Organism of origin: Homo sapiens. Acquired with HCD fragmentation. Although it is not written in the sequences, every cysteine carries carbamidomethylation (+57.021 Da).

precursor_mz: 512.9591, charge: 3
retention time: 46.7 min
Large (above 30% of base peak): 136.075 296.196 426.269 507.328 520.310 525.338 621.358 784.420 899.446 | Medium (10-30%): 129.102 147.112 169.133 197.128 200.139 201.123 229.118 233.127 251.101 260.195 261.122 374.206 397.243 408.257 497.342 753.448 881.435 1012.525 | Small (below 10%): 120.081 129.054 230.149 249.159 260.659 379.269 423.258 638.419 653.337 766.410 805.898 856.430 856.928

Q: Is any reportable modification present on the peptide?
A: Nope.

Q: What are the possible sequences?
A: KTPVVIDYTPYLK
Confidence: very strong

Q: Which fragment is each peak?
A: 147.11 (y1) | 260.20 (y2) | 423.26 (y3) | 520.31 (y4) | 260.66 (y4^2) | 621.36 (y5) | 784.42 (y6) | 899.45 (y7) | 1012.53 (y8) | 230.15 (b2) | 426.27 (b4) | 525.34 (b5) | 638.42 (b6) | 753.45 (b7) | 129.10 (y1-H2O) | 766.41 (y6-H2O) | 881.44 (y7-H2O) | 408.26 (b4-H2O) | 507.33 (b5-H2O) | 497.34 (a5) | 169.13 (internal-PV-CO) | 197.13 (internal-PV) | 201.12 (internal-ID-CO) | 229.12 (internal-ID) | 233.13 (internal-PY-CO) | 261.12 (internal-PY) | 296.20 (internal-PVV) | 374.21 (internal-PYL) | 397.24 (internal-TPVV) | 136.08 (imm Y)

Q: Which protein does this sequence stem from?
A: RUN domain-containing protein 3A (RUNDC3A, Q59EK9), residues 194 to 206.

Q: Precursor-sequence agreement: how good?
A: The deviation from the calculated m/z of 512.9606 is -2.9 ppm.

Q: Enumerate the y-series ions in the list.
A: y1, y2, y3, y4, y5, y6, y7 and y8.

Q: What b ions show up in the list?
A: b2, b4, b5, b6 and b7.